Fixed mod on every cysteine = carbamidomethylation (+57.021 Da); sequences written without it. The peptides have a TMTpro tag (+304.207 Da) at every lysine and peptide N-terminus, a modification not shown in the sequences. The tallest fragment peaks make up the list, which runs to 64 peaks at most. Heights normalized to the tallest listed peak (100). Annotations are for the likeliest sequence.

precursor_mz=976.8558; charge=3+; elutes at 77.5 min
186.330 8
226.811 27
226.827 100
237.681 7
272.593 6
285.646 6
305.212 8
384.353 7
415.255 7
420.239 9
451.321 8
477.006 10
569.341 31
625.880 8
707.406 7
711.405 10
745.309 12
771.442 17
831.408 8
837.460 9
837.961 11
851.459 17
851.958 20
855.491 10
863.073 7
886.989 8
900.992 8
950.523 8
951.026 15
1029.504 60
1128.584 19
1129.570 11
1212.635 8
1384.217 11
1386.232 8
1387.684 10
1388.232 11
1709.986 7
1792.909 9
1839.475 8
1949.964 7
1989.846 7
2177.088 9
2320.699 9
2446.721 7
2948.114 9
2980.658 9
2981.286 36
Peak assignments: 831.408 -> y7+; 1029.504 -> y9+ +PT; 1128.584 -> y10+ +V; 1387.684 -> y12+ +CV; 420.239 -> b1+ +D; 569.341 -> b5++; 625.880 -> b6++ +L; 707.406 -> b7++ +Y; 771.442 -> b8++ +Q; 851.459 -> b9++ +C; 900.992 -> b10++ +V; 950.523 -> b11++ +V; 305.212 -> whole tag; 851.958 -> b9++ M+1; 951.026 -> b11++ M+1
Leading candidate: DGKIDLYQCVVPTTWNASPR (90%)
PTMs: only the fixed ones
Monoisotopic mass: 2927.5461 Da
Cleavages seen: 9 of 19
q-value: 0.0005
Precursor neutral mass: 2927.546 Da
Residues the ladder does not order: G2-D5, P12-T13, T14-R20

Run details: enzyme=trypsin. Acquisition was done on Orbitrap Fusion Lumos.